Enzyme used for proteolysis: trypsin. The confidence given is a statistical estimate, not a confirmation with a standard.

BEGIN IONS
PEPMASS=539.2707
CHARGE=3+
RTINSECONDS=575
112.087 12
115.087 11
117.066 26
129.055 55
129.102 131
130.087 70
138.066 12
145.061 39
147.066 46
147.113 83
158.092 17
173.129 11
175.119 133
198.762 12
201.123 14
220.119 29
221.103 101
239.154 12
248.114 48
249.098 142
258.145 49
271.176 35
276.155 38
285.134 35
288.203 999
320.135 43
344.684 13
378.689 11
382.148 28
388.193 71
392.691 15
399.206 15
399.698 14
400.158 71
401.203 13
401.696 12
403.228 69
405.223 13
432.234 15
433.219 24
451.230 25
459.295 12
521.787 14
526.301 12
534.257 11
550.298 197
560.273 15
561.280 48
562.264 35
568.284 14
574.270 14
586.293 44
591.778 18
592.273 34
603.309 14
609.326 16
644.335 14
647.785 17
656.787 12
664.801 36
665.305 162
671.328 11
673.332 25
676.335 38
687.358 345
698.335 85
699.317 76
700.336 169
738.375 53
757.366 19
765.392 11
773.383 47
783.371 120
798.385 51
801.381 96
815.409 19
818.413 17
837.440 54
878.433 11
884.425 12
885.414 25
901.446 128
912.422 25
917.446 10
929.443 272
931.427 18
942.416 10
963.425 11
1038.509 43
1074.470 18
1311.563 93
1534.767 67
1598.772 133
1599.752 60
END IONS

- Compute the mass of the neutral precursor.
  With 1.00728 as the proton mass, (m/z − 1.00728) × 3 = 1614.790 Da.

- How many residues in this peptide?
  14 residues long.

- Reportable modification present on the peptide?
  Modifications to report: none.

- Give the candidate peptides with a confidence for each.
  SGSRPTNTQHFDIR
Match probability: 99%

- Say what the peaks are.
  imm. R-NH3 (112.09), a2 (117.07), b2 (145.06), y1-NH3 (158.09), y1 (175.12), y2-NH3 (271.18), b6-NH3^2 (285.13), y2 (288.20), b4 (388.19), y6-H2O^2 (399.21), y6-NH3^2 (399.70), HFD internal (400.16), y3 (403.23), y4 (550.30), b6-H2O (568.28), b6 (586.29), b12^2 (664.80), y5 (687.36), b7 (700.34), b8-H2O (783.37), y6-NH3 (798.39), b8 (801.38), y6 (815.41), a9 (901.45), b9-NH3 (912.42), b9 (929.44), b12-NH3 (1311.56)

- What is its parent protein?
  RING-type E3 ubiquitin transferase (SMACR_08801, A0A8S8ZK96), residues 181 to 194.